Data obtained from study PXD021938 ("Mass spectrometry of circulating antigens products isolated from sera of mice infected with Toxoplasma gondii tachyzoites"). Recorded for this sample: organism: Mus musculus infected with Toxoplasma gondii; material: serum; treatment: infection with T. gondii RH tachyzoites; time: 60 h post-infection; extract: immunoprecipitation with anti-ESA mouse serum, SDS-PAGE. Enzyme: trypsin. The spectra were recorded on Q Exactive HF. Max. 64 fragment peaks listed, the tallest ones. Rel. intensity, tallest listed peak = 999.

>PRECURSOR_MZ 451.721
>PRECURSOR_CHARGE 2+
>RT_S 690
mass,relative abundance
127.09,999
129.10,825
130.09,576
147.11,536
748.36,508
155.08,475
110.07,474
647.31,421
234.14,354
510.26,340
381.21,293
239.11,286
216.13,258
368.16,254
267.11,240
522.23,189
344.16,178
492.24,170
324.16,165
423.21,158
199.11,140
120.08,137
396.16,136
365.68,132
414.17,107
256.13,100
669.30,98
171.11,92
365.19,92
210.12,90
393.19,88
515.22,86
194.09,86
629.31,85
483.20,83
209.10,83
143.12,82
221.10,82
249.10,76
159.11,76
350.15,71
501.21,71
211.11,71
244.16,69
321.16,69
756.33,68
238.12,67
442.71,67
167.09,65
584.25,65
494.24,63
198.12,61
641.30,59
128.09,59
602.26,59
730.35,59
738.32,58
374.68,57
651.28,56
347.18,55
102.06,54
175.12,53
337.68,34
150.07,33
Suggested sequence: GPTHEFSK
Probability: 0.99
Other candidates: none
Backbone bonds with an ion: 7 of 7
Precursor neutral mass: 901.427 Da
Order not shown by the fragments: none
Peaks accounted for:
| m/z | ion |
|---|---|
| 102.06 | immonium E |
| 110.07 | immonium H |
| 120.08 | immonium F |
| 127.09 | a2 |
| 129.10 | y1-H2O |
| 130.09 | y1-NH3 |
| 147.11 | y1 |
| 155.08 | b2 |
| 171.11 | PT-CO internal |
| 199.11 | PT internal |
| 216.13 | y2-H2O |
| 221.10 | TH-H2O internal |
| 234.14 | y2 |
| 238.12 | b3-H2O |
| 239.11 | TH internal |
| 249.10 | HE-H2O internal |
| 256.13 | b3 |
| 267.11 | HE internal |
| 324.16 | y5^2 |
| 350.15 | THE-H2O internal |
| 365.19 | a4 |
| 365.68 | y6-H2O^2 |
| 368.16 | THE internal |
| 374.68 | y6^2 |
| 381.21 | y3 |
| 393.19 | b4 |
| 423.21 | y7^2 |
| 442.71 | p-H2O^2 |
| 492.24 | y4-H2O |
| 494.24 | a5 |
| 501.21 | HEFS internal |
| 510.26 | y4 |
| 515.22 | THEF internal |
| 522.23 | b5 |
| 629.31 | y5-H2O |
| 641.30 | a6 |
| 647.31 | y5 |
| 651.28 | b6-H2O |
| 669.30 | b6 |
| 730.35 | y6-H2O |
| 738.32 | b7-H2O |
| 748.36 | y6 |
| 756.33 | b7 |